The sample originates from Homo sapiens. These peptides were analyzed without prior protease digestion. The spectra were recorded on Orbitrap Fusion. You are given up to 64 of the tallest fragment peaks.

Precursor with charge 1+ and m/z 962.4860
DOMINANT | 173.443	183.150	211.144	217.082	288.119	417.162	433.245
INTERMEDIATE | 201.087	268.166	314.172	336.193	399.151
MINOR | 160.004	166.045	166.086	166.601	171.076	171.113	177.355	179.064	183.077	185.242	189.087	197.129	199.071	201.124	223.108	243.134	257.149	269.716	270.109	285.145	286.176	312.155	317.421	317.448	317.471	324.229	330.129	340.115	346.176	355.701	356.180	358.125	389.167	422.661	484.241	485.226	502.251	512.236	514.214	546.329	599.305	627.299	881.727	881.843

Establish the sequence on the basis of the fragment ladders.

The precursor, m/z 962.4860 with charge state 1+, has neutral mass 961.479 Da.

Here is the y series, read from the C-terminus and starting from water plus a proton (19.018):
y1 166.086: +147.068 = F
y2 223.108: +57.022 = G
y3 336.193: +113.085 = L/I
y4 433.245: +97.052 = P
y5 546.329: +113.084 = L/I
Step from the final y ion to the whole peptide (MH+): 416.16 = a stretch of undetermined residues

Stepping through the b ions from the N-terminus, beginning from a proton (1.007):
b2 217.082: +216.075 = possibly C + L/I, or D + T, or E + S
b3 288.119: +71.037 = A
b4 417.162: +129.043 = E
b6 627.299: +210.137 = possibly L/I + P
The last b ion falls 317.18 short of MH+ minus water, which corresponds to a stretch of undetermined residues

From these steps alone: <gap 216.075>AELPLGF. Each L may be isoleucine.

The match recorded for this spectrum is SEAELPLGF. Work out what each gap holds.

- SE: calculated 216.075, observed 216.075
Calculated mass 961.476 Da; observed 961.479 Da.

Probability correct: 0.99
Peak assignments: y1 166.086, int(LG) 171.113, int(EA-H2O) 183.077, int(LP-CO) 183.150, a2 189.087, int(EA) 201.087, int(LP) 211.144, b2 217.082, y2 223.108, int(EL) 243.134, int(PLG) 268.166, b3 288.119, int(AEL) 314.172, int(LPL) 324.229, int(EAE) 330.129, y3 336.193, a4 389.167, b4-H2O 399.151, b4 417.162, y4 433.245, b5-H2O 512.236, y5 546.329, a6 599.305, b6 627.299